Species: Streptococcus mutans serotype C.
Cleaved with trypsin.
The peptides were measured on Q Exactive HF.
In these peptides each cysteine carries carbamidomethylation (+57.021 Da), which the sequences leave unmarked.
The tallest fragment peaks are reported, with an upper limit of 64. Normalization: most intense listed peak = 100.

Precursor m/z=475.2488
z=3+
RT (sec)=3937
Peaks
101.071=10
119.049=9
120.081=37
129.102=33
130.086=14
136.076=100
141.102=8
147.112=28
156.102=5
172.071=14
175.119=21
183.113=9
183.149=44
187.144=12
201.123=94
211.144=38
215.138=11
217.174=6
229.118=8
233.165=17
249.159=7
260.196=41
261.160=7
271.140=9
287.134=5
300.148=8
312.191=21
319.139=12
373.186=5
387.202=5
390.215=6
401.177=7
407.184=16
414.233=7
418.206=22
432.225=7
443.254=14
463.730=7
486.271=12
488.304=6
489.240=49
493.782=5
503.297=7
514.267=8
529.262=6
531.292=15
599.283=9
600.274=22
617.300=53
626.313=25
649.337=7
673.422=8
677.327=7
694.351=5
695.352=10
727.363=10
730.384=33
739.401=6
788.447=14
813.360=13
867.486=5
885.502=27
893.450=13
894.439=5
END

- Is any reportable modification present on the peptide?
  No.

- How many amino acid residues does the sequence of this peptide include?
  Residue count: 12.

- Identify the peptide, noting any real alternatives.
    LFGNVYLQANER, probability 0.99

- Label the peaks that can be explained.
  y1 175.119 | y3 418.206 | y4 489.240 | y5 617.300 | y6 730.384 | y7 893.450 | b2 261.160 | b4 432.225 | b5 531.292 | b6 694.351 | y2-NH3 287.134 | y3-NH3 401.177 | y5-H2O 599.283 | y5-NH3 600.274 | y5-H2O^2 300.148 | b5-NH3 514.267 | b6-NH3 677.327 | a2 233.165 | a5 503.297 | internal GN 172.071 | internal GNV 271.140 | internal FGN 319.139 | imm Q 101.071 | imm F 120.081 | imm Y 136.076

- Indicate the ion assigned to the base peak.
  The signal at m/z 136.076 is annotated imm Y: the immonium ion of tyrosine.

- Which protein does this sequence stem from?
  Alpha-1,4 glucan phosphorylase (IGS65_001035, A0AAX1K3M9), residues 184 to 195.